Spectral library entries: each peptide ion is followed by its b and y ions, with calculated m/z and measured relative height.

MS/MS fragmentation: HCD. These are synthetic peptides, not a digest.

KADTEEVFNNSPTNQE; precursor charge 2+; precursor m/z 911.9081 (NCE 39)
148.060: 0.27 y1
200.139: 0.22 b2
276.119: 0.46 y2
315.166: 0.65 b3
390.162: 0.28 y3
416.214: 0.18 b4
545.257: 0.49 b5
588.262: 0.85 y5
674.299: 0.89 b6
675.294: 0.18 y6
773.368: 1.00 b7
920.436: 0.33 b8
1034.479: 0.16 b9

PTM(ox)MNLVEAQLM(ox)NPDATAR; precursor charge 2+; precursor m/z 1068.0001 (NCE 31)
175.119: 0.27 y1
199.108: 0.14 b2
346.143: 0.60 b3
418.241: 0.99 y4
477.184: 0.23 b4
591.227: 0.53 b5
630.321: 0.93 y6
704.311: 0.67 b6
744.363: 0.47 y7
891.399: 0.20 y8
1004.483: 0.53 y9
1132.542: 0.45 y10
1203.579: 0.66 y11
1332.621: 1.00 y12
1431.690: 0.53 y13

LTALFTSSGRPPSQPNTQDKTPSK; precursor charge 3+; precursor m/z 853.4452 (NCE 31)
147.113: 0.09 y1
215.139: 0.12 b2
286.176: 0.23 b3
331.198: 0.22 y3
399.260: 0.06 b4
432.245: 0.10 y4
558.288: 0.08 y10++
560.340: 0.06 y5
622.318: 0.07 y11++
762.886: 0.09 y14++
869.448: 0.15 y16++
904.473: 0.08 y8
912.964: 0.18 y17++
956.480: 0.51 y18++
1007.003: 0.95 y19++
1080.538: 1.00 y20++
1115.569: 0.13 y10
1137.080: 0.28 y21++
1172.598: 0.24 y22++
1223.122: 0.06 y23++

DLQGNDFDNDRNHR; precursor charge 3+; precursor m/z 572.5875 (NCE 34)
175.119: 0.18 y1
229.118: 0.15 b2
291.665: 0.09 y4++
312.178: 0.02 y2
357.177: 0.04 b3
406.200: 0.23 y6++
426.221: 0.02 y3
463.713: 0.12 y7++
537.247: 0.36 y8++
582.322: 0.07 y4
594.761: 0.11 y9++
643.268: 0.04 b6
651.782: 0.12 y10++
680.293: 1.00 y11++
744.322: 0.35 y12++

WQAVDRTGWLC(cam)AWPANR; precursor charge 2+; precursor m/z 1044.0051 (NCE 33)
175.119: 0.30 y1
289.162: 0.03 y2
315.145: 0.12 b2
386.182: 0.13 b3
457.252: 0.39 y4
643.331: 0.12 y5
714.368: 0.10 y6
744.370: 1.00 y12++
756.379: 0.09 b6
801.883: 0.03 y13++
857.426: 0.02 b7
874.399: 0.08 y7
886.936: 0.05 y15++
950.965: 0.02 y16++
987.483: 0.06 y8
1100.527: 0.02 b9
1173.562: 0.03 y9
1230.584: 0.09 y10
1331.631: 0.11 y11
1373.642: 0.02 b11
1444.679: 0.06 b12
1602.759: 0.08 y13
1630.758: 0.10 b13